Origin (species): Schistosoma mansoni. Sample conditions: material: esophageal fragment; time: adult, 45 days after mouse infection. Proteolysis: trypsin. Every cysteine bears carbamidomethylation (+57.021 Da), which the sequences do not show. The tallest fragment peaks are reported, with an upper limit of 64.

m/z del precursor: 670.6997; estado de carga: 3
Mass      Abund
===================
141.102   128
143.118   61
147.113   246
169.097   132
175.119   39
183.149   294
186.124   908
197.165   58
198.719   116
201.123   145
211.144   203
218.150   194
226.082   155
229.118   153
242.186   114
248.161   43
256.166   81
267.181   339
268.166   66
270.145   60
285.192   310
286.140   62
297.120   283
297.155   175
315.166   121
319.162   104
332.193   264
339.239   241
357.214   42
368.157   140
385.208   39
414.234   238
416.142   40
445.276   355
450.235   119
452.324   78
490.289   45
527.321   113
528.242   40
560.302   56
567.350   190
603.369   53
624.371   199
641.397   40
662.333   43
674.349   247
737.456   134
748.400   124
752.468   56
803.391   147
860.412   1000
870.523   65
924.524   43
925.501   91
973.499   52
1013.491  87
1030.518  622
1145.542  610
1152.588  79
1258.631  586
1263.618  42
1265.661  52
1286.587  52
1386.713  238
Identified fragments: 147.113 (y1) | 218.150 (y2) | 332.193 (y3) | 445.276 (y4) | 560.302 (y5) | 674.349 (y6) | 803.391 (y7) | 860.412 (y8) | 973.499 (y9) | 1030.518 (y10) | 1145.542 (y11) | 1258.631 (y12) | 1386.713 (y13) | 186.124 (b2) | 285.192 (b3) | 414.234 (b4) | 624.371 (b6) | 752.468 (b7) | 201.123 (y2-NH3) | 315.166 (y3-NH3) | 1013.491 (y10-NH3) | 169.097 (b2-NH3) | 267.181 (b3-H2O) | 268.166 (b3-NH3) | 183.149 (internal PL-CO) | 211.144 (internal PL) | 229.118 (internal VE) | 242.186 (internal LK) | 286.140 (internal LDG) | 339.239 (internal PLK) | 357.214 (internal KVE) | 416.142 (internal GEND) | 452.324 (internal PLKL) | 567.350 (internal PLKLD)
Leading candidate: GKVEPLKLDGLGENDLNAK [0.99]
Formula: C87H148N24O30 | Monoisotopic mass: 2009.0793 Da | Precursor mass error: -1.0 ppm | Share of listed intensity explained: 77% | Cleavages seen: 16 of 18 | Precursor neutral mass: 2009.077 Da